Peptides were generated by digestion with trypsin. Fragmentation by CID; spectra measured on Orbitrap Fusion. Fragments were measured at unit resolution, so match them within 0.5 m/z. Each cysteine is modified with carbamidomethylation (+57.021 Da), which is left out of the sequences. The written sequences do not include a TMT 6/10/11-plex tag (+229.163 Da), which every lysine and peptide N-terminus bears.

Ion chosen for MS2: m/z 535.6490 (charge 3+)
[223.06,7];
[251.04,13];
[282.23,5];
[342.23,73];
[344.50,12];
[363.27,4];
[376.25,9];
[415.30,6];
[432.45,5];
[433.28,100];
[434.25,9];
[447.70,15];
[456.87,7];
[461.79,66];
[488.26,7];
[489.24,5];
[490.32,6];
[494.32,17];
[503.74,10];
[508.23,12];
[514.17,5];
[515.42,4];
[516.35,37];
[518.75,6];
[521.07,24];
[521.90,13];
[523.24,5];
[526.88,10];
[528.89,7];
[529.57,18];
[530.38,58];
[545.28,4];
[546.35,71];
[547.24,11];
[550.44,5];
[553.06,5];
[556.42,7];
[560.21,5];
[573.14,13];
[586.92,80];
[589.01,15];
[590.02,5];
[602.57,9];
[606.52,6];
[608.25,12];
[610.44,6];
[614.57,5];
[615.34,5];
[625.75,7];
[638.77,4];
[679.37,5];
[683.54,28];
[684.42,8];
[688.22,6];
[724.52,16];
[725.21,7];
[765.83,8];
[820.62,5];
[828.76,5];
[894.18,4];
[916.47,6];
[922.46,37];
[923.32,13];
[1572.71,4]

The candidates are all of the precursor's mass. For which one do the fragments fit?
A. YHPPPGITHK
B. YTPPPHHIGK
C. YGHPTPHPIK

The answer is B, YTPPPHHIGK.

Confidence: 99%
What each peak is:
433.28 → y2
586.92 → b8^2
342.23 → y4^2
546.35 → y3
461.79 → b6^2
530.38 → b7^2
922.46 → b6
683.54 → y4
494.32 → b2
923.32 → b6 13C
508.23 → y7^2
547.24 → y3 13C
434.25 → y2 13C
376.25 → y1
684.42 → y4 13C
556.42 → y8^2
415.30 → y2-18
820.62 → y5